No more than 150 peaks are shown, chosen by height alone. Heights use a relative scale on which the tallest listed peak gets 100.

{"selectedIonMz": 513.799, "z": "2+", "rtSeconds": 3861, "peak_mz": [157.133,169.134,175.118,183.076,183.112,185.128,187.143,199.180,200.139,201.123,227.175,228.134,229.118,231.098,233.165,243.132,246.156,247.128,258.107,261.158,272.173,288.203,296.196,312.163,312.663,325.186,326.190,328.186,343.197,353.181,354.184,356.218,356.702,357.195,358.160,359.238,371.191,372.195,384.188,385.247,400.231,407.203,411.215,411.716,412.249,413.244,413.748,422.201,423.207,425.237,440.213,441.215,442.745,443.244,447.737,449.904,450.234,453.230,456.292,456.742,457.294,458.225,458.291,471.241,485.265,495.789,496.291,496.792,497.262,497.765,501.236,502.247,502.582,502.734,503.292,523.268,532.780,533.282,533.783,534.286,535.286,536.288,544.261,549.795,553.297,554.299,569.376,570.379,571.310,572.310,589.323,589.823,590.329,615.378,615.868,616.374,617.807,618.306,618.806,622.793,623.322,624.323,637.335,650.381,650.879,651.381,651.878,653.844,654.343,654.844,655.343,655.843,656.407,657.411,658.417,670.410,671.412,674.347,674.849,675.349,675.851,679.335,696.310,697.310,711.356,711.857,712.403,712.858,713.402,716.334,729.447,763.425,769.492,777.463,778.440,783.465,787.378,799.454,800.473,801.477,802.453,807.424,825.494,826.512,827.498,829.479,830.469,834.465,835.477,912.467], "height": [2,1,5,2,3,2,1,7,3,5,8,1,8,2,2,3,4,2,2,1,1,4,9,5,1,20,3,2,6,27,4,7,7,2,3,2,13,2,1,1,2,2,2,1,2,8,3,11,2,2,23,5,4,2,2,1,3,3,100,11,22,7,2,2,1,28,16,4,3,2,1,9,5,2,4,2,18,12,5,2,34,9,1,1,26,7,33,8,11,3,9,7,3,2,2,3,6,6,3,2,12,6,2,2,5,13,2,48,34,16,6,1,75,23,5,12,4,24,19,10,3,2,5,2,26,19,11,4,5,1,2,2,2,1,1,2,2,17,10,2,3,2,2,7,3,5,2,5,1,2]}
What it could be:
  EAGLSLPLAR: 99%
Modified residues: none
Molecular formula: C45H79N13O14
Calculated monoisotopic mass: 1025.5869 Da
Explained intensity: 38%
Backbone bonds with an ion: 8 of 9
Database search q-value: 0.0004
Order not shown by the fragments: E1-A2
Ion assignments: {"175.118": "y1", "246.156": "y2", "359.238": "y3", "456.292": "y4", "569.376": "y5", "656.407": "y6", "769.492": "y7", "385.247": "y7^2+", "826.512": "y8", "258.107": "b3", "371.191": "b4", "458.225": "b5", "571.310": "b6", "183.076": "b2-H2O", "353.181": "b4-H2O", "440.213": "b5-H2O", "553.297": "b6-H2O", "834.465": "b9-H2O", "343.197": "a4", "157.133": "internal LA-CO", "183.112": "internal LS-H2O", "185.128": "internal LA", "201.123": "internal LS", "354.184": "b4-H2O iso1", "372.195": "b4 iso1", "441.215": "b5-H2O iso1", "457.294": "y4 iso1", "554.299": "b6-H2O iso1", "570.379": "y5 iso1", "572.310": "b6 iso1", "657.411": "y6 iso1", "658.417": "y6 iso2"}

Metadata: Digestion enzyme: trypsin. Spectra were recorded on LTQ Orbitrap Velos using CID fragmentation.